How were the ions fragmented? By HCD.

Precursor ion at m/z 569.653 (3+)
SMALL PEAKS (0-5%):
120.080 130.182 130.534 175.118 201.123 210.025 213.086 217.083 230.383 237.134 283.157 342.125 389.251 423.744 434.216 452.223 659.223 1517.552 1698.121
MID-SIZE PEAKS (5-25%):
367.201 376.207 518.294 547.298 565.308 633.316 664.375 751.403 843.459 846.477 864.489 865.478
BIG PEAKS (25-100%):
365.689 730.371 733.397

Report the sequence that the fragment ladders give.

With m/z 569.653 and charge 3+, the precursor has a neutral mass of 1705.937 Da.

From a start of water plus a proton (19.018), the y ions read from the C-terminal end:
y1 175.118: +156.100 = R
y3 389.251: +214.133 = a gap that fits L/I + T (order open)
y4 518.294: +129.043 = E
y5 633.316: +115.022 = D
y6 730.371: +97.055 = P
y7 843.459: +113.088 = L/I
Between the last y ion and the whole peptide (MH+): 863.49 = a gap of unknown composition

b ions, from the N-terminus, starting at a proton (1.007):
b2 237.134: +236.127 = a gap that fits H + V (order open)
b4 452.223: +215.089 = a gap that fits N + T, or Q + S (order open)
b5 565.308: +113.085 = L/I
b6 664.375: +99.067 = V
b7 751.403: +87.028 = S
b8 864.489: +113.086 = L/I

Sequence with mass gaps: [gap 236.127][gap 215.089]LVSLLPDE[gap 214.133]R. L is written for L/I.

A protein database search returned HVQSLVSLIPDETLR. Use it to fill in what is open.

The gap of 236.127 is HV, calculated 236.127.
The gap of 215.089 is QS, calculated 215.091.
The gap of 214.133 is TL, calculated 214.132.
Total: 1705.936 Da calculated, 1705.937 Da from the precursor.

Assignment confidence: very strong, 99%
Fragment annotation:
175.118	y1+
389.251	y3+
518.294	y4+
633.316	y5+
730.371	y6+
365.689	y6++
843.459	y7+
237.134	b2+
452.223	b4+
565.308	b5+
283.157	b5++
664.375	b6+
751.403	b7+
376.207	b7++
864.489	b8+
434.216	b4-H2O+
547.298	b5-H2O+
733.397	b7-H2O+
367.201	b7-H2O++
846.477	b8-H2O+
423.744	b8-H2O++
201.123	internal-SL
213.086	internal-PD